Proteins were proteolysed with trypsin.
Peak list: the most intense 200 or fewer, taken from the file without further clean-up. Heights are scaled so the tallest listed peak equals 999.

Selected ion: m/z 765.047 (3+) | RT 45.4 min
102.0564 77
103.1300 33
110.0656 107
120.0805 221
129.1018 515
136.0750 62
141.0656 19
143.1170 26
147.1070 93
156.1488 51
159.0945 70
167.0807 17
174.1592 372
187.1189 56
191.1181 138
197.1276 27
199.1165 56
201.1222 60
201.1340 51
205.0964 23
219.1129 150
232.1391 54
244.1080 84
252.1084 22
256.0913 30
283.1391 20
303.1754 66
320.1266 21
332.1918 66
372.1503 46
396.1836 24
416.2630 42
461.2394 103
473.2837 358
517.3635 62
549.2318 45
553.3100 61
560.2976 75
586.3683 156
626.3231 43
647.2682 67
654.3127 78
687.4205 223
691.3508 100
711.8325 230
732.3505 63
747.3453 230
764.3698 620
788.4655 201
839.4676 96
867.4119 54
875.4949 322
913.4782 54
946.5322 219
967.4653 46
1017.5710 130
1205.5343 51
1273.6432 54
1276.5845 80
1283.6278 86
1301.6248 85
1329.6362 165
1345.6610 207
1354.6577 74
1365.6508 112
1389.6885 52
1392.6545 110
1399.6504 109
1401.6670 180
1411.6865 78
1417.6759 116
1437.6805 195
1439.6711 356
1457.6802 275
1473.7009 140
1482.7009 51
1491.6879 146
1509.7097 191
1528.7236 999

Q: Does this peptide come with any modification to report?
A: Negative.

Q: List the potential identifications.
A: {"AFLEVNEEGSEAAASTTIGIAGR": 0.99}

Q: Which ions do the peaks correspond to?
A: y5+ 473.28 | y9+ 875.49 | y7+ 687.42 | F immonium 120.08 | y10+ 946.53 | y8+ 788.47 | y6+ 586.37 | b2+ 219.11 | y16-NH3+ 1473.70 | a2+ 191.12 | y11+ 1017.57 | b4+ 461.24 | b12+ 1276.58 | E immonium 102.06 | b3+ 332.19 | y3+ 303.18 | y18++ 867.41 | y2+ 232.14 | b11+ 1205.53 | y4+ 416.26

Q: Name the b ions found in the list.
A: b2, b3, b4, b11 and b12.

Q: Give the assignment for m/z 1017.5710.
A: Ion y11+ is the peak at m/z 1017.5710: the last 11 residues (AASTTIGIAGR), charge 1+.